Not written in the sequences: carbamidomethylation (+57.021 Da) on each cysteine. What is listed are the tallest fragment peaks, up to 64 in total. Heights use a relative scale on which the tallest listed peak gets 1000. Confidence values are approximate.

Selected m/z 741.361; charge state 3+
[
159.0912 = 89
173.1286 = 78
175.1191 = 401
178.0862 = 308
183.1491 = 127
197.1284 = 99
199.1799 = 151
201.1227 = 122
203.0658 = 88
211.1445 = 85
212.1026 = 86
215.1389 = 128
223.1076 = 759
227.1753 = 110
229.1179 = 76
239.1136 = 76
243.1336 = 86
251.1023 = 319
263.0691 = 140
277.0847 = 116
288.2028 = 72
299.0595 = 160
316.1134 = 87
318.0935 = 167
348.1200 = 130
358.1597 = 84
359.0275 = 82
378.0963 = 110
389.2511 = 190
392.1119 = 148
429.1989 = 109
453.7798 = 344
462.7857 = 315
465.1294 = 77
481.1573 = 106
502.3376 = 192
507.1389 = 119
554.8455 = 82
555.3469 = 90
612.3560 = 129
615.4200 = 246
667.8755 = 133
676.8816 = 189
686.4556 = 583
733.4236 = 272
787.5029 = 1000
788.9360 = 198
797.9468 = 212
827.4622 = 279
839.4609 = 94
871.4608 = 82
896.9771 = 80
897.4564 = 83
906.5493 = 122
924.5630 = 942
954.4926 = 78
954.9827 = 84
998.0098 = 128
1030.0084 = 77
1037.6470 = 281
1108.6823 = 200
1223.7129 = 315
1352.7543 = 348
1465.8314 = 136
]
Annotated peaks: y(1) at 175.12, int. LT-H2O at 197.13, int. LL-CO at 199.18, int. SD at 203.07, int. LT at 215.14, a(2) at 223.11, int. LL at 227.18, int. HT at 239.11, int. EL at 243.13, b(2) at 251.10, int. DM(ox) at 263.07, int. M(ox)E at 277.08, y(2) at 288.20, int. EDA at 316.11, int. SDD at 318.09, b(3)-H2O at 348.12, int. LED at 358.16, int. DDM(ox) at 378.10, y(3) at 389.25, int. DM(ox)E at 392.11, int. LEDA at 429.20, y(8)-H2O++ at 453.78, y(8)++ at 462.79, int. SDDM(ox) at 465.13, b(4) at 481.16, y(4) at 502.34, int. DDM(ox)E at 507.14, y(10)++ at 554.85, y(10)++ M+1 at 555.35, y(11)++ at 612.36, y(5) at 615.42, y(12)-H2O++ at 667.88, y(12)++ at 676.88, y(6) at 686.46, y(13)++ at 733.42, y(7) at 787.50, y(14)-H2O++ at 788.94, y(14)++ at 797.95, y(15)-CH4SO++ at 839.46, y(15)++ at 871.46, y(8)-H2O at 906.55, y(8) at 924.56, y(18)-CH4SO++ at 998.01, y(18)++ at 1030.01, y(9) at 1037.65, y(10) at 1108.68, y(11) at 1223.71, y(12) at 1352.75, y(13) at 1465.83
Top candidate: YSDDM(ox)ELEDAIHTALLTLR (confidence 99%)
Modified residues: oxidation on M5
Chemical formula: C95H152N24O35S
Species: Phaeodactylum tricornutum
Observed mass: 2221.061 Da
Residues the ladder does not order: none

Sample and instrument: The sample material stems from Phaeodactylum tricornutum. Sample conditions: material: cells. The protein sample was treated with trypsin for digestion. Data acquired on Q Exactive Plus.